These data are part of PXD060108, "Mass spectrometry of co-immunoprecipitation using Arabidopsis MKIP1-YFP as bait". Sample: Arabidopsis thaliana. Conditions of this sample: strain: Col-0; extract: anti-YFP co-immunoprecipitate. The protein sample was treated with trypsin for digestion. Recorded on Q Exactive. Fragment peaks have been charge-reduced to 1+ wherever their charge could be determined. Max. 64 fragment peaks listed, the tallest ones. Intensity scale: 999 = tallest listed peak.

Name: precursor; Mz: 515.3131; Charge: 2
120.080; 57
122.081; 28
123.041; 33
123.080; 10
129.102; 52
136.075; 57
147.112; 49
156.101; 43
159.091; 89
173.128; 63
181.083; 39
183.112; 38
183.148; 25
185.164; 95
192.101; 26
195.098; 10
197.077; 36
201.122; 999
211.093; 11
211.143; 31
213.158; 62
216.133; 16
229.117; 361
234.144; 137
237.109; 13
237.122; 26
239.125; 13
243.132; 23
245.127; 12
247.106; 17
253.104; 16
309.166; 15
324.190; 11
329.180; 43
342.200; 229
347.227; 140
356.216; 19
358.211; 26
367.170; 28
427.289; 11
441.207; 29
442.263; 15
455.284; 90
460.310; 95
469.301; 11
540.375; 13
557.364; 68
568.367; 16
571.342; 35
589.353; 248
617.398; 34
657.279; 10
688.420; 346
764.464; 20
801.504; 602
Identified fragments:
m/z 129.102: y(1)-H2O
m/z 147.112: y(1)
m/z 185.164: internal-LV-CO
m/z 201.122: a(2)
m/z 213.158: internal-LV
m/z 216.133: y(2)-H2O
m/z 229.117: b(2)
m/z 234.144: y(2)
m/z 243.132: internal-EL
m/z 324.190: b(3)-H2O
m/z 342.200: b(3)
m/z 347.227: y(3)
m/z 356.216: internal-ELL
m/z 455.284: internal-ILVE
m/z 460.310: y(4)
m/z 571.342: y(5)-H2O
m/z 589.353: y(5)
m/z 688.420: y(6)
m/z 801.504: y(7)
Match: DILVELLSK [confident, 99%]
Modified residues: none | Molecular formula: C47H84N10O15 | Calculated monoisotopic mass: 1028.6118 Da | Precursor mass error: -0.1 ppm | Share of listed intensity explained: 78% | Order not shown by the fragments: D1-I2